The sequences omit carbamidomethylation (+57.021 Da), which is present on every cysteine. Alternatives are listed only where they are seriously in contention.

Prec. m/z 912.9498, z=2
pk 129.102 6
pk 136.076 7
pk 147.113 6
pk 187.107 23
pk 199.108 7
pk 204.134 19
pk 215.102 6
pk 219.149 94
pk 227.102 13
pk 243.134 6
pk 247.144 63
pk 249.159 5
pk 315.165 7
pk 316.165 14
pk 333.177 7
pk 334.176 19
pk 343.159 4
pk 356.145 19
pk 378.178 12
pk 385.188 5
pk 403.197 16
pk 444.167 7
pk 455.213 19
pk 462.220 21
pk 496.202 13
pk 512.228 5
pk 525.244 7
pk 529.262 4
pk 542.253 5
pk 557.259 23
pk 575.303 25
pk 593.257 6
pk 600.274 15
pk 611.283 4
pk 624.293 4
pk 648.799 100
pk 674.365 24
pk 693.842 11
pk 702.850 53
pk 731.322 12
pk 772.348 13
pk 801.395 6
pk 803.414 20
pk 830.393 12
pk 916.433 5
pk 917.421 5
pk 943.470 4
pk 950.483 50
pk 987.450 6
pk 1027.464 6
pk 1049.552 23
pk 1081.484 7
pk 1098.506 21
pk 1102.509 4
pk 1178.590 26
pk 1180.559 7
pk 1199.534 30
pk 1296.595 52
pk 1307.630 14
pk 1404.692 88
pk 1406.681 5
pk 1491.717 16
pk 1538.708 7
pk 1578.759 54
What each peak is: 147.113: y1, 204.134: y2, 333.177: y3, 462.220: y4, 575.303: y5, 674.365: y6, 803.414: y7, 950.483: y8, 1049.552: y9, 1178.590: y10, 1307.630: y11, 1404.692: y12, 702.850: y12++, 1491.717: y13, 1578.759: y14, 247.144: b2, 334.176: b3, 129.102: y1-H2O, 187.107: y2-NH3, 315.165: y3-H2O, 693.842: y12-H2O++, 316.165: b3-H2O, 403.197: b4-H2O, 219.149: a2, 199.108: PE-CO internal, 227.102: PE internal, 243.134: IE internal, 356.145: PEE internal, 455.213: PEEV internal, 731.322: PEEVFE internal
Best hit: FVSSPEEVFEVIEEGK
Match confidence: 0.99
PTMs: none; Calculated mass: 1823.8829 Da; Intensity explained: 65%; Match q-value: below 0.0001; From protein: Kinesin-like protein (NEZAVI_LOCUS14405, A0A9P0HRL8); Residues: 179-194; Taxon: Nezara viridula; Order not fixed by the main ion series: F1-V2

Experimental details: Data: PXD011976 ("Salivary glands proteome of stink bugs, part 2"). Organism(s): Nezara viridula. Sample conditions: material: salivary glands; sex and stage: mature female; extract: soluble protein extract, trypsin digest. The protease used was trypsin. Data were collected on Q Exactive Plus.